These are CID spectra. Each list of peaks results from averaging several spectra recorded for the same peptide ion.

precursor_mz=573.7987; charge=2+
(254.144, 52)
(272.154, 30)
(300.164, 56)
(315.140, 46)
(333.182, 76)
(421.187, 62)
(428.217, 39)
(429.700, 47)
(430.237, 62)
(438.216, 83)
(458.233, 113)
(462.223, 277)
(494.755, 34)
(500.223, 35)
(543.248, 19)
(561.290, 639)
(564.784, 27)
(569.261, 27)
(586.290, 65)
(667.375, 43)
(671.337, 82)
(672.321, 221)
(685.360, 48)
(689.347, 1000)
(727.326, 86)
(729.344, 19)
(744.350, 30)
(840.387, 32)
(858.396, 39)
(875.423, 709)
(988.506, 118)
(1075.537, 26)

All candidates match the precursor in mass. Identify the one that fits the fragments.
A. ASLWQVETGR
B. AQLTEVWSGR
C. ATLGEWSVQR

Chosen: A (ASLWQVETGR).

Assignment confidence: firm, 99%
Marked peaks:
m/z 254.144: b3-H2O+
m/z 272.154: b3+
m/z 300.164: internal LW
m/z 315.140: internal WQ
m/z 333.182: y3+
m/z 428.217: internal LWQ
m/z 429.700: y7-NH3++
m/z 430.237: a4+
m/z 438.216: y7++
m/z 458.233: b4+
m/z 462.223: y4+
m/z 494.755: y8++
m/z 543.248: internal WQVE
m/z 561.290: y5+
m/z 564.784: prec-H2O++
m/z 569.261: b5-NH3+
m/z 586.290: b5+
m/z 671.337: y6-H2O+
m/z 672.321: y6-NH3+
m/z 685.360: b6+
m/z 689.347: y6+
m/z 858.396: y7-NH3+
m/z 875.423: y7+
m/z 988.506: y8+
m/z 1075.537: y9+